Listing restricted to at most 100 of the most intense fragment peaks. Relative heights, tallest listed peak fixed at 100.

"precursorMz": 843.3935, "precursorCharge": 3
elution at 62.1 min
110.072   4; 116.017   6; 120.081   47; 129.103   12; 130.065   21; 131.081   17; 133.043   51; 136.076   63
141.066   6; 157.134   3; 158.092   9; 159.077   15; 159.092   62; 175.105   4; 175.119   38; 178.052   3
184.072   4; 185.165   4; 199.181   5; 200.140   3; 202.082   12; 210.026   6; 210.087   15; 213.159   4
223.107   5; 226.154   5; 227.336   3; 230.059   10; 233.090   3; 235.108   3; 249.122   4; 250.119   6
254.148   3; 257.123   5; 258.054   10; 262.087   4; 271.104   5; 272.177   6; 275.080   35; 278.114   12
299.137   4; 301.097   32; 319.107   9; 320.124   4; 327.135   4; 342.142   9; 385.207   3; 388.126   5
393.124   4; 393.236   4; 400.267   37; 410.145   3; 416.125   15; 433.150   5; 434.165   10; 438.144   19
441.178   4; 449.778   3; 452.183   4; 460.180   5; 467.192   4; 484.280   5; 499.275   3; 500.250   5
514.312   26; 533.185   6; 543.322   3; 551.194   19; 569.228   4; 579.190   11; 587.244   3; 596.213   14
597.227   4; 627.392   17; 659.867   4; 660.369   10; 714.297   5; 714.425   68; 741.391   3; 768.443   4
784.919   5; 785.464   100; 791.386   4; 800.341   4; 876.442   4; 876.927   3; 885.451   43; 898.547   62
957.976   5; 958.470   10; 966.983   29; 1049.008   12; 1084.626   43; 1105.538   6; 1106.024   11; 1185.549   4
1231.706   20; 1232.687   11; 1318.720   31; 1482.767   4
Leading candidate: GTC[+57.0215]NYYSNSYSFWLASLNPKR, very strong
Molecular formula: C114H162N30O34S
Monoisotopic mass: 2527.1590 Da
Matched intensity: 77%
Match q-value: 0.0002
From protein: Collagen IV NC1 domain-containing protein (COL4A3, A0ABI7ZXJ9)
Position in protein: 1620-1640
Precursor neutral mass: 2527.159 Da
Matched peaks:
y7: 785.464
y6: 714.425
imm. Y: 136.076
imm. W: 159.092
y8: 898.547
imm. C(cam): 133.043
imm. F: 120.081
y9: 1084.626
y15^2: 885.451
y1: 175.119
y3: 400.267
C[+57.0215]N internal: 275.080
b3-H2O: 301.097
y11: 1318.720
y16^2: 966.983
y4: 514.312
y10: 1231.706
C[+57.0215]NY internal: 438.144
a2: 131.081
y5: 627.392
b2: 159.077
b4-NH3: 416.125
b5: 596.213
SN internal: 202.082
NY internal: 278.114
b5-NH3: 579.190
y16-NH3^2: 958.470
b3: 319.107
y1-NH3: 158.092
NY-CO internal: 250.119
b2-H2O: 141.066
y18^2: 1105.538
PK internal: 226.154
b4: 433.150
y13^2: 784.919
y16-H2O^2: 957.976
YY-CO internal: 299.137
y19^2: 1185.549
TC[+57.0215] internal: 262.087
y7-NH3: 768.443
SN-H2O internal: 184.072
y7^2: 393.236
NYY internal: 441.178
y15-H2O^2: 876.442
y11^2: 659.867
YY internal: 327.135
y8^2: 449.778
SF internal: 235.108

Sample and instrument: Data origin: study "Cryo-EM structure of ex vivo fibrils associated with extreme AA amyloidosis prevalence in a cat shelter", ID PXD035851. The sample analysed here came from Felis catus. Kidney amyloid fibrils extracted by collagenase digestion, Tris-EDTA homogenisation and water extraction; urea/DTT solubilised, alkylated, trypsin digested, C18 cleanup; nanoLC C18 70 min gradient, Q Exactive positive mode, top-10 HCD DDA. Experimental condition: strain: domestic short hair; material: kidney; health: AA amyloidosis with renal failure; setting: animal shelter. Protease: trypsin. Fragmentation: HCD; instrument: Q Exactive.